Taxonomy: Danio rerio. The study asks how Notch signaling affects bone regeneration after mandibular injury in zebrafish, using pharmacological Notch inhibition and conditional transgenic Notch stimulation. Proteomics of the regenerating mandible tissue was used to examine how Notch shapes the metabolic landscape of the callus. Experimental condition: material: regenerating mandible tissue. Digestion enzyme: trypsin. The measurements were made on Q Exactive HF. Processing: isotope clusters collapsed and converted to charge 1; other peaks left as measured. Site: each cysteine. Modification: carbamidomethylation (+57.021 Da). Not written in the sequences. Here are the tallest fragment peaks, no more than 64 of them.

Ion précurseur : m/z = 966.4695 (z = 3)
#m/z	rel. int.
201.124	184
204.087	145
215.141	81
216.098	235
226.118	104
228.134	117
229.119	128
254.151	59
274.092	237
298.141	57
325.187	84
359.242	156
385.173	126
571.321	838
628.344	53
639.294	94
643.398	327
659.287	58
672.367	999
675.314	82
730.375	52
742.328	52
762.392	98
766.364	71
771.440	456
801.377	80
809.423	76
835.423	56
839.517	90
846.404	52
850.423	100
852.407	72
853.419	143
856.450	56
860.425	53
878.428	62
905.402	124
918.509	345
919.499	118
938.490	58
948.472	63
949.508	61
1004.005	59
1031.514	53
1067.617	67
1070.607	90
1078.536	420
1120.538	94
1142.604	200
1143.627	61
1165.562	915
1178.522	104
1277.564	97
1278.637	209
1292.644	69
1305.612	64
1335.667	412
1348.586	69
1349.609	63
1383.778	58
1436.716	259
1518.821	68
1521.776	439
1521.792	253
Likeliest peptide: DLSSPNQYDTGVALTGLSCFVTPDLAR - 0.99
PTMs: only the fixed ones
Elemental formula: C125H197N33O44S
Monoisotopic mass: 2896.3913 Da
Mass error: -1.6 ppm
From protein: AP-3 complex subunit delta-1 (ap3d1, A0A8M3AM99)
Order taken from the database: D1-L2, S3-Q7, D9-V12, P23-D24, L25-R27
Fragment matches: 672.37 -> y6, 1165.56 -> y10, 571.32 -> y5, 771.44 -> y7, 1078.54 -> y9, 1335.67 -> y12, 918.51 -> y8, 1436.72 -> y13, 1278.64 -> y11, 201.12 -> a2, 359.24 -> y3, 229.12 -> b2, 385.17 -> b4-H2O, 905.40 -> b8, 228.13 -> internal GVA, 1277.56 -> b12, 215.14 -> internal LT, 1348.59 -> b13, 298.14 -> b3-H2O, 742.33 -> b7